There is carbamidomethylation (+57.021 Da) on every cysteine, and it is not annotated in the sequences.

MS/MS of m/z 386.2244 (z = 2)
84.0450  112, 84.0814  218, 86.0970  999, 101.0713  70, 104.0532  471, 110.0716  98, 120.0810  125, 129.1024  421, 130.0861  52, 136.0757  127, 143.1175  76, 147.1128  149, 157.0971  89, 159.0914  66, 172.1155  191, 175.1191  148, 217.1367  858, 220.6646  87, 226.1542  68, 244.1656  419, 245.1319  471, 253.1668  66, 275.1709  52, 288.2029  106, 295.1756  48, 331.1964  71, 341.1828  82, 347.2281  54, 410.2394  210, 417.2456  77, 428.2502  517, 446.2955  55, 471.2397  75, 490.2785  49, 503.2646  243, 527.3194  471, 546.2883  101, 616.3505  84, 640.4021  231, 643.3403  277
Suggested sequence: MLVPSPK
How sure: 0.99
Mods: none
Chemical formula: C35H62N8O9S
Theoretical neutral mass: 770.4360 Da
Precursor mass error: -2.3 ppm
Neutral mass: 770.434 Da
Stretches of unproven order: none
Matched peaks: 84.0814 (Imm-K-NH3); 86.0970 (Imm-L/I); 104.0532 (Imm-M); 129.1024 (y1-H2O); 130.0861 (y1-NH3); 147.1128 (y1); 217.1367 (a2); 226.1542 (y2-H2O); 244.1656 (y2); 245.1319 (b2); 331.1964 (y3); 410.2394 (y4-H2O); 428.2502 (y4); 527.3194 (y5); 640.4021 (y6)

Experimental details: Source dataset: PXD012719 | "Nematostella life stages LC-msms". The specimen is from Nematostella vectensis. Proteins were proteolysed with trypsin. Acquisition instrument: Q Exactive. The software merged each recognised isotope cluster into one peak at charge 1.